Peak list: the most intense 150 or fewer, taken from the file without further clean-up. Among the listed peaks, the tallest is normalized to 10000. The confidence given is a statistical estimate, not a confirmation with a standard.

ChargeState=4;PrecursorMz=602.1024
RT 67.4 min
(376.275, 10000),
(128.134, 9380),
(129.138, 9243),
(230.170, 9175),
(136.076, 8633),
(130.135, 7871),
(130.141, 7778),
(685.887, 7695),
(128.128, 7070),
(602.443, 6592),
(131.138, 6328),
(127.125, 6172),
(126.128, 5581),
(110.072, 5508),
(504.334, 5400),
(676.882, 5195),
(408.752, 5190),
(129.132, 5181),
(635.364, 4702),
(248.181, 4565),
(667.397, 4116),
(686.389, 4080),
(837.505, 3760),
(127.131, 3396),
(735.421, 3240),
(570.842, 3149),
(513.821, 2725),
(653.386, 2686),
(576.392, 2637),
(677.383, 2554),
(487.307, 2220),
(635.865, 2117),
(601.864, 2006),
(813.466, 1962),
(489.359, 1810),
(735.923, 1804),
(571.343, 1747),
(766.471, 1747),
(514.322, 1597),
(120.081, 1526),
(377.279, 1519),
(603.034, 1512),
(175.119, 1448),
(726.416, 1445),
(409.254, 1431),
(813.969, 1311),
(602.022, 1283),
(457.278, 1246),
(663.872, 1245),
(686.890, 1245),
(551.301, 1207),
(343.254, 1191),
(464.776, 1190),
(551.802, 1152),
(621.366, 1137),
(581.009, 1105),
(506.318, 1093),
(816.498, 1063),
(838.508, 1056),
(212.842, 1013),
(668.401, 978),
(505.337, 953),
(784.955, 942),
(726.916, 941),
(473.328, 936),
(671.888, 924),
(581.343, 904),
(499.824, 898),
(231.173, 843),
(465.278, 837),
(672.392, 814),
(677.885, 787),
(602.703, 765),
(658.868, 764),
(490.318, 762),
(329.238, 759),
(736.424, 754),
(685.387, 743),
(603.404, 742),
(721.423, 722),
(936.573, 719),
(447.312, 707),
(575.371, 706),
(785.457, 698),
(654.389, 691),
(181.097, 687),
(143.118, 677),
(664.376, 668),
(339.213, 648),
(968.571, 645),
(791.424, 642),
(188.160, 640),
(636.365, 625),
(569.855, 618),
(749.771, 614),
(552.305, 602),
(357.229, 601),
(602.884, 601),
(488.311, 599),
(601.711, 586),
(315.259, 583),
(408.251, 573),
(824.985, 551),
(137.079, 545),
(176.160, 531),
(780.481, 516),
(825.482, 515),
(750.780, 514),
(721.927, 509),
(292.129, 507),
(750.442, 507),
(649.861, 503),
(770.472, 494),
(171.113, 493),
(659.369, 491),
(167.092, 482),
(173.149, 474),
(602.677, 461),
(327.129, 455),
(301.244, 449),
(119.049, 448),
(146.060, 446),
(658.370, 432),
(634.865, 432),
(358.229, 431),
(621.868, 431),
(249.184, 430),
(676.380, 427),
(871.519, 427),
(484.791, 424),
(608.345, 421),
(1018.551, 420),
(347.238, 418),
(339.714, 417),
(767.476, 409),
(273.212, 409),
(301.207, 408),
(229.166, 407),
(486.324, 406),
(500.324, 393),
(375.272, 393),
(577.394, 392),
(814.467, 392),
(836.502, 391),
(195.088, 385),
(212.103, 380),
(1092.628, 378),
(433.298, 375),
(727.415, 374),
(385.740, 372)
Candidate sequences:
1. (tmt)-NK(tmt)DPLNETVVGLYQK(tmt) (prob. 0.99)
Molecular formula: C100[13C]12H184N23[15N]3O31; Theoretical neutral mass: 2404.3934 Da; Precursor error: -5.4 ppm; Intensity explained: 69%; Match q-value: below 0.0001
Fragment annotation:
m/z 126.128: reporter ion
m/z 127.125: reporter ion
m/z 127.131: reporter ion
m/z 128.128: reporter ion
m/z 128.134: reporter ion
m/z 129.132: reporter ion
m/z 129.138: reporter ion
m/z 130.135: reporter ion
m/z 130.141: reporter ion
m/z 131.138: reporter ion
m/z 136.076: imm. Y
m/z 137.079: imm. Y+i
m/z 143.118: int(GL-CO)
m/z 171.113: int(GL)
m/z 230.170: tag ion
m/z 231.173: tag ion+i
m/z 292.129: int(YQ)
m/z 376.275: y(1)
m/z 377.279: y(1)+i
m/z 408.752: b(3)^2
m/z 409.254: b(3)^2+i
m/z 457.278: b(4)^2
m/z 486.324: y(2)-H2O
m/z 487.307: y(2)-NH3
m/z 488.311: y(2)-NH3+i
m/z 504.334: y(2)
m/z 505.337: y(2)+i
m/z 513.821: b(5)^2
m/z 514.322: b(5)^2+i
m/z 570.842: b(6)^2
m/z 571.343: b(6)^2+i
m/z 635.364: b(7)^2
m/z 635.865: b(7)^2+i
m/z 636.365: b(7)^2+2i
m/z 667.397: y(3)
m/z 668.401: y(3)+i
m/z 676.882: b(8)-H2O^2
m/z 677.383: b(8)-H2O^2+i
m/z 677.885: b(8)-H2O^2+2i
m/z 685.887: b(8)^2
m/z 686.389: b(8)^2+i
m/z 686.890: b(8)^2+2i
m/z 726.416: b(9)-H2O^2
m/z 726.916: b(9)-H2O^2+i
m/z 727.415: b(9)-H2O^2+2i
m/z 735.421: b(9)^2
m/z 735.923: b(9)^2+i
m/z 736.424: b(9)^2+2i
m/z 780.481: y(4)
m/z 784.955: b(10)^2
m/z 785.457: b(10)^2+i
m/z 813.466: b(11)^2
m/z 813.969: b(11)^2+i
m/z 814.467: b(11)^2+2i
m/z 816.498: b(3)
m/z 837.505: y(5)
m/z 838.508: y(5)+i
m/z 936.573: y(6)

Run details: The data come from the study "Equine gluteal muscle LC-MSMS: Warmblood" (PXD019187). The sample was obtained from Equus caballus. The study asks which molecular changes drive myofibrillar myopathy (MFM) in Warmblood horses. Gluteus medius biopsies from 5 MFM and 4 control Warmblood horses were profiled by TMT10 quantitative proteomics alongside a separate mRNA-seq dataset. Sample details: strain: Warmblood; material: gluteus medius muscle; mixed groups: myofibrillar myopathy and control horses in one TMT10 set; extract: RIPA buffer protein extract, tryptic peptides. Digestion of the proteins employed trypsin. MS used: Q Exactive HF.